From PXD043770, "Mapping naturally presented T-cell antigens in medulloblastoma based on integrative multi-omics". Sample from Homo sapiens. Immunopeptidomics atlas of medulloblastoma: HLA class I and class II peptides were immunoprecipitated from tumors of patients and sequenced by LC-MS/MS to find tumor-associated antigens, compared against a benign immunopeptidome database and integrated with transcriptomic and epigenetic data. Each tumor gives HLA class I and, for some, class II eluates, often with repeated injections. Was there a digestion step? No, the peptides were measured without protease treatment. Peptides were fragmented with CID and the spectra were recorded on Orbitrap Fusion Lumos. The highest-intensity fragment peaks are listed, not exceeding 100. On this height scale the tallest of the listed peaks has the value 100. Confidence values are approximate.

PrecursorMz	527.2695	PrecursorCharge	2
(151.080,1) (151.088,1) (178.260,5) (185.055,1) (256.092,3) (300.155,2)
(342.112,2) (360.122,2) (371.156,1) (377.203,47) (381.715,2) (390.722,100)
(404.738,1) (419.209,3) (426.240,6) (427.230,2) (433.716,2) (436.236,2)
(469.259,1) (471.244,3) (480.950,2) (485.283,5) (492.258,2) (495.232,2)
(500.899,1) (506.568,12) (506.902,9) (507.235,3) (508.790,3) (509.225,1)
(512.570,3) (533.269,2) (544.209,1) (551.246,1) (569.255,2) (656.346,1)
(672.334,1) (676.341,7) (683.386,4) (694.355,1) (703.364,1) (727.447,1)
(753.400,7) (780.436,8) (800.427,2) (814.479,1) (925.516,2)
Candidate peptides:
- DSAPPTPVNR, strong
Theoretical neutral mass: 1052.5251 Da
Neutral mass: 1052.524 Da
Residues whose order the peaks leave open: D1-S2, P5-T6, P7-R10
Peak identities: [(485.283, "y4"), (683.386, "y6"), (780.436, "y7"), (390.722, "y7++"), (426.240, "y8++"), (371.156, "b4"), (569.255, "b6"), (381.715, "y7-H2O++"), (185.055, "b2-H2O"), (256.092, "b3-H2O"), (551.246, "b6-H2O")]